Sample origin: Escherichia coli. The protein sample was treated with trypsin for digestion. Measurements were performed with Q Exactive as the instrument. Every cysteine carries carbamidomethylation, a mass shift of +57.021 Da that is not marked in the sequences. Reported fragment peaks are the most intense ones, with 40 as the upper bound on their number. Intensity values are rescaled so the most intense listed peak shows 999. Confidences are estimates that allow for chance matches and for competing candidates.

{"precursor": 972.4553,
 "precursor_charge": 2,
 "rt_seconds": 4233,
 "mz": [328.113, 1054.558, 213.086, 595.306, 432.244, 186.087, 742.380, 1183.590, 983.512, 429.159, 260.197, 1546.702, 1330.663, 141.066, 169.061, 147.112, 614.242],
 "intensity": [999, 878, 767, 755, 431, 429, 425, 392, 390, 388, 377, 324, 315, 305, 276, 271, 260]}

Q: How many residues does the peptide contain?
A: The peptide has 17 residues.

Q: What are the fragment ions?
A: 147.112 y1, 169.061 b2-NH3, 186.087 b2, 213.086 internal PD, 260.197 y2, 328.113 internal PDD, 429.159 internal PDDT, 432.244 y4, 595.306 y5, 614.242 b6, 742.380 y6, 983.512 y8, 1054.558 y9, 1183.590 y10, 1330.663 y11

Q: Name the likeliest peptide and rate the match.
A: ANPDDTFEAQLFYGDLK, probability 99%

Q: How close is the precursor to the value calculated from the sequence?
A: Since the calculated m/z is 972.4547, the error works out to +0.6 ppm.